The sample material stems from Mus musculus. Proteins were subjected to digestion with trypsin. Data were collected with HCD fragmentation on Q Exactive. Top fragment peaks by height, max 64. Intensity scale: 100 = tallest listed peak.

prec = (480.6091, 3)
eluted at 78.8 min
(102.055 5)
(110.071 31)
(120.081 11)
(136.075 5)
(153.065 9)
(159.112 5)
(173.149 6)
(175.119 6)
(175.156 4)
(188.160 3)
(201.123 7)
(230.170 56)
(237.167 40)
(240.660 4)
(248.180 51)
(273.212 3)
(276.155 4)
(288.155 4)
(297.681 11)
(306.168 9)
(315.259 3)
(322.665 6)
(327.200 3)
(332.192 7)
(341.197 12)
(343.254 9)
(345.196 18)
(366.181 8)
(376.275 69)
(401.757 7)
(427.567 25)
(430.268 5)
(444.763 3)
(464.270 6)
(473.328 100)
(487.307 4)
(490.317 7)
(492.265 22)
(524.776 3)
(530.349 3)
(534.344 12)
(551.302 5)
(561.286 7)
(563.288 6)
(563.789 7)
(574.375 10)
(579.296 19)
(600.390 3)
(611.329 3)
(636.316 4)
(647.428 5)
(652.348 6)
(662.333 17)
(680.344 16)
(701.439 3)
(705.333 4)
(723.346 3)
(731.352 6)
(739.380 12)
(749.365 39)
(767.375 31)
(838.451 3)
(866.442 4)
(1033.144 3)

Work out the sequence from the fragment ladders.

The precursor appears at m/z 480.6091 with charge 3+; its neutral mass is 1438.805 Da.

y series, C-terminal residue first, counted from water plus a proton (19.018):
y1 376.275: +357.257 = K(+229.16)
y2 473.328: +97.053 = P
y3 574.375: +101.047 = T
From the final y ion to the full peptide (MH+): 865.44 = unidentified residues

The b series goes from the N-terminus, and its starting value is a proton (1.007):
b1 345.196: +344.189 = D with the terminal +229.16
b2 492.265: +147.069 = F
b3 579.296: +87.031 = S
b4 680.344: +101.048 = T
b5 767.375: +87.031 = S
b6 866.442: +99.067 = V
End of the b ladder to MH+ - H2O: 555.36 = unidentified residues

We match the spectrum to [TMT6plex]-DFSTSVTPK[TMT6plex], calculated mass 1438.807 Da.

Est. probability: 0.99
Explained peaks: 473.328 = y2; 376.275 = y1; 230.170 = whole tag; 237.167 = y2(2+); 749.365 = b5-H2O; 767.375 = b5; 492.265 = b2; 579.296 = b3; 345.196 = b1; 662.333 = b4-H2O; 680.344 = b4; 739.380 = a5; 120.081 = immonium F; 574.375 = y3; 561.286 = b3-H2O; 201.123 = VT internal; 652.348 = a4; 464.270 = a2; 551.302 = a3; 866.442 = b6; 288.155 = TSV internal; 838.451 = a6